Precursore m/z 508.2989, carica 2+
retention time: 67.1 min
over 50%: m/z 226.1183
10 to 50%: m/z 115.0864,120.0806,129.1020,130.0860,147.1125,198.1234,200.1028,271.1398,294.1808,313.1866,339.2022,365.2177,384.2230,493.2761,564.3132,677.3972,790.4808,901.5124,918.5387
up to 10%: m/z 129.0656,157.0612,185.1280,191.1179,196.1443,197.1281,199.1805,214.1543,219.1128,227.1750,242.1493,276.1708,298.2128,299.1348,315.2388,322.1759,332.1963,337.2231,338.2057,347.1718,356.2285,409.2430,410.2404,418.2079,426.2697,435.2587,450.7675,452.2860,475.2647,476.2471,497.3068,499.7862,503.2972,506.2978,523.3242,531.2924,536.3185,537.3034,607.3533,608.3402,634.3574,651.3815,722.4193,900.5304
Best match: PQILAQAFK
Est. probability: 0.99
Molecular formula: C48H78N12O12
Theoretical neutral mass: 1014.5862 Da
Precursor mass error: -2.9 ppm
Intensity explained: 83%
Cleavages seen: 8 of 8
Precursor neutral mass: 1014.583 Da
Residues whose order the peaks leave open: none
Peaks accounted for:
226.1183	b2
790.4808	y7
677.3972	y6
198.1234	a2
120.0806	imm(F)
564.3132	y5
147.1125	y1
294.1808	y2
339.2022	b3
129.1020	y1-H2O
365.2177	y3
918.5387	y8
901.5124	y8-NH3
313.1866	internal LAQ
130.0860	y1-NH3
271.1398	internal AQA
200.1028	internal AQ
384.2230	internal LAQA
493.2761	y4
214.1543	internal QI-CO
227.1750	internal IL
452.2860	b4
476.2471	y4-NH3
523.3242	b5
426.2697	internal QILA
651.3815	b6
499.7862	p-NH3 2+
475.2647	y4-H2O
185.1280	internal LA
242.1493	internal QI
199.1805	internal IL-CO
298.2128	internal ILA
347.1718	internal QAF
722.4193	b7
276.1708	y2-H2O
435.2587	b4-NH3
322.1759	b3-NH3
634.3574	b6-NH3
219.1128	internal AF
191.1179	internal AF-CO
418.2079	internal AQAF
506.2978	b5-NH3

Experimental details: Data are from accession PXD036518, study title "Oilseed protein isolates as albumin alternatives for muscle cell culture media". Conditions of this sample: organism: Brassica napus; material: rapeseed protein isolate; extract: alkaline extraction, acid precipitation, soluble at pH 7.2, ultrafiltration 3 kDa. The proteins were cleaved with trypsin. Fragmentation by HCD; spectra measured on Orbitrap Exploris 480.